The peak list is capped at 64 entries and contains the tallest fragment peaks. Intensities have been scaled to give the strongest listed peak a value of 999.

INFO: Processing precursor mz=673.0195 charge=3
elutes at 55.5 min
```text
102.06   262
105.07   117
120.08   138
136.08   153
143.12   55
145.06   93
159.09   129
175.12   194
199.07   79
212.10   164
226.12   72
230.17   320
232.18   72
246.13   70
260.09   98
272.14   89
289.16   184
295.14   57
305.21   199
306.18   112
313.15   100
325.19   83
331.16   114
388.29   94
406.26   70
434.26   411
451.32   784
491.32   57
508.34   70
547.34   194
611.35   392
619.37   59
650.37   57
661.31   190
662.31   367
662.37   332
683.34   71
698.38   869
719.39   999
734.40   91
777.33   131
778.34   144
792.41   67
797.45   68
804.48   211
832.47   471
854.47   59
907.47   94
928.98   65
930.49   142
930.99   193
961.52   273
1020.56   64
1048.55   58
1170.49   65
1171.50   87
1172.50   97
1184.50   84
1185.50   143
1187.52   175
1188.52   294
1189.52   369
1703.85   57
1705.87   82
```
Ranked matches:
* (+304.21)-EIDGLESN(+0.98)GVSC(+57.02)K(+304.21) (fairly confident)
Modified residues: a TMTpro tag on the N-terminus, deamidation on N8, carbamidomethylation on C12 and a TMTpro tag on K13
Theoretical neutral mass: 2016.0331 Da
Precursor mass error: +1.8 ppm
Bond coverage: 12 of 12
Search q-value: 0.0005
Organism: Arabidopsis thaliana
Peaks accounted for: 451.32: y1 +K(+304.21) | 611.35: y2 +C(+57.02) | 306.18: y2 2+ | 698.38: y3 +S | 797.45: y4 +V | 854.47: y5 +G | 434.26: b1 +(+304.21)-E | 547.34: b2 +I | 662.37: b3 +D | 719.39: b4 +G | 832.47: b5 +L | 961.52: b6 +E | 1048.55: b7 +S | 406.26: a1 | 804.48: a5 | 1020.56: a7 | 260.09: SN(+0.98)G internal | 102.06: imm(E) | 305.21: whole tag

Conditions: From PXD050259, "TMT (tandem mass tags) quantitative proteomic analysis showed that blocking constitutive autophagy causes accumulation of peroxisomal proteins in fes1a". The sample was taken from Arabidopsis thaliana. Enzyme used for proteolysis: trypsin. The measurements used Q Exactive HF as the mass spectrometer and HCD for fragmentation.